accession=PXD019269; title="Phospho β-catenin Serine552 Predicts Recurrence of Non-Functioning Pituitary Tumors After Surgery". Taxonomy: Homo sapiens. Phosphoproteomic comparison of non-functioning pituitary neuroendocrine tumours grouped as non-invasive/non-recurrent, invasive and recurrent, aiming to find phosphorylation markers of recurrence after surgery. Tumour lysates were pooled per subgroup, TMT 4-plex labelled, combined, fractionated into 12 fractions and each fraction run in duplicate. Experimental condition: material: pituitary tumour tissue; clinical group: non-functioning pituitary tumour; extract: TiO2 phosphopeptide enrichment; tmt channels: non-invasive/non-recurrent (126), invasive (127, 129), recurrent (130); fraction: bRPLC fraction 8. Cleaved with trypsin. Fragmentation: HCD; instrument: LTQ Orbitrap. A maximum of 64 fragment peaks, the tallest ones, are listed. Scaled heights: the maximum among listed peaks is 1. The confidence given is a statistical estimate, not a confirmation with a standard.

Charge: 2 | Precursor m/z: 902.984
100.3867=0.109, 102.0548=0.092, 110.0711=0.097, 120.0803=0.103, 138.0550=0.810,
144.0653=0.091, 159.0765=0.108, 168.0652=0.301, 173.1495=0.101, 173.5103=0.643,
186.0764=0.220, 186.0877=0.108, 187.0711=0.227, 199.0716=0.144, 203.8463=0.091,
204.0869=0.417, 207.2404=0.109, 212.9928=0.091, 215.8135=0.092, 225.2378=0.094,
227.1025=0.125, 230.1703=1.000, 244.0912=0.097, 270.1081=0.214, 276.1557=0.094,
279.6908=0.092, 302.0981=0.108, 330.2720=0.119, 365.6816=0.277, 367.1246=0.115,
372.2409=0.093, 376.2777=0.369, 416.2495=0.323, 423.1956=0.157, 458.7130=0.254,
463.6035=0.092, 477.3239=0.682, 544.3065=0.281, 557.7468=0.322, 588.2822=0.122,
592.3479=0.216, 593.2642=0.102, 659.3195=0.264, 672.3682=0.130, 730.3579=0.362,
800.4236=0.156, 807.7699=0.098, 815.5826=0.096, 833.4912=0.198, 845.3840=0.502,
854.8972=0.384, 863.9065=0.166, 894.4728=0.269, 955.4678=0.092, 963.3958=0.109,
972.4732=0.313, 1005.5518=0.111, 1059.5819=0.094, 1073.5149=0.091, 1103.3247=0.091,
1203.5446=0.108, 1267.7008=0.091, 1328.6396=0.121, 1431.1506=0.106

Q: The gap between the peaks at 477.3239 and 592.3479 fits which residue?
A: The spacing comes out at 115.0240. That corresponds to aspartate (D), residue mass 115.0269.

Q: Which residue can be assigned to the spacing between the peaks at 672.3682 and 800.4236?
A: Here the gap is 128.0554, a match for glutamine (Q) with its residue mass of 128.0586.

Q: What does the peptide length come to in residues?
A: Residue count: 11.

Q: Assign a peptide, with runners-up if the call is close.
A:
1. [TMT6plex]-WQQQGDLQDTK[TMT6plex] - firm

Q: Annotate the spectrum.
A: 230.17 is tag ion, 376.28 is y1, 416.25 is b1, 477.32 is y2, 544.31 is b2, 592.35 is y3, 672.37 is b3, 800.42 is b4, 833.49 is y5, 894.47 is parent-NH3++, 972.47 is b6, 1005.55 is y7, 1328.64 is b9

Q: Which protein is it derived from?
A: Secretogranin-1 (CHGB, P05060), residues 483 to 493.